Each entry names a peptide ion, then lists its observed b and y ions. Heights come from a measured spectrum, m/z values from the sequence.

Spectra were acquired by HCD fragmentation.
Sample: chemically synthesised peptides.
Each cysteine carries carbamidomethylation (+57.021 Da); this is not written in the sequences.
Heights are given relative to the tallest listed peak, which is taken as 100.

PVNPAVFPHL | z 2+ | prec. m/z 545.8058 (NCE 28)
132.102 ... 2 <y1>
197.128 ... 70 <b2>
269.161 ... 22 <y2>
311.171 ... 100 <b3>
366.214 ... 53 <y3>
390.724 ... 19 <y7 2+>
408.224 ... 3 <b4>
447.745 ... 31 <y8 2+>
479.261 ... 6 <b5>
480.259 ... 19 <b9 2+>
497.279 ... 1 <y9 2+>
513.282 ... 29 <y4>
578.330 ... 11 <b6>
612.350 ... 11 <y5>
683.388 ... 8 <y6>
725.398 ... 7 <b7>
780.440 ... 85 <y7>
822.451 ... 2 <b8>
894.483 ... 58 <y8>
993.552 ... 8 <y9>